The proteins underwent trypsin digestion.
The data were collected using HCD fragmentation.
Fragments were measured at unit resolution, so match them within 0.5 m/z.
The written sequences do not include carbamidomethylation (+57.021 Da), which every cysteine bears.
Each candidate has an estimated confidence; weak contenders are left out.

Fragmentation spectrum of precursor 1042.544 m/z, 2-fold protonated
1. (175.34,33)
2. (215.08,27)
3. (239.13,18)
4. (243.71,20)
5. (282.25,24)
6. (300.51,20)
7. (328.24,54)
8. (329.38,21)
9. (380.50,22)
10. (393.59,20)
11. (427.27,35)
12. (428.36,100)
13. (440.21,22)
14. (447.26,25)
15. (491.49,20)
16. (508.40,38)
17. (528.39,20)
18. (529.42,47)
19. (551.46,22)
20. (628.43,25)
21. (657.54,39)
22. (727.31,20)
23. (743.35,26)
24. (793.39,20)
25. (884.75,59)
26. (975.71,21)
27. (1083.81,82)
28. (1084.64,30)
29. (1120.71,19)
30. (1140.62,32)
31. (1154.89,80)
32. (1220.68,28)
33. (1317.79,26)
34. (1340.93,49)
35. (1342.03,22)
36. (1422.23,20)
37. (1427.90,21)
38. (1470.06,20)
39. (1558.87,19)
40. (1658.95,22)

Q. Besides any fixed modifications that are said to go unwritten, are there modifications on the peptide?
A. Nope.

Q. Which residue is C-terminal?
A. Arginine, symbol R.

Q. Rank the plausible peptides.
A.
* DVLVSTEWAAQNLQTPGVR, 0.99

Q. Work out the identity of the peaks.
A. y_4 (428.36) | y_10 (1083.81) | y_11 (1154.89) | y_8 (884.75) | b_3 (328.24) | y_12 (1340.93) | y_5 (529.42) | y_6 (657.54) | b_4 (427.27) | y_1 (175.34) | y_10 M+1 (1084.64) | b_2 (215.08) | y_12 M+1 (1342.03) | b_13 (1427.90) | y_13 (1470.06) | a_3 (300.51)

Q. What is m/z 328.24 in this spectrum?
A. The ion b_3 gives the peak at m/z 328.24; it corresponds to the first 3 residues (DVL), charge 1+.

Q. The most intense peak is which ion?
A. m/z 428.36 represents y_4, namely the last 4 residues (PGVR), charge 1+.

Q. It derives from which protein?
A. Thiosulfate sulfurtransferase (DR_0217, Q9RXT9), residues 6 to 24.

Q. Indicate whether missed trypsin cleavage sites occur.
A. Zero.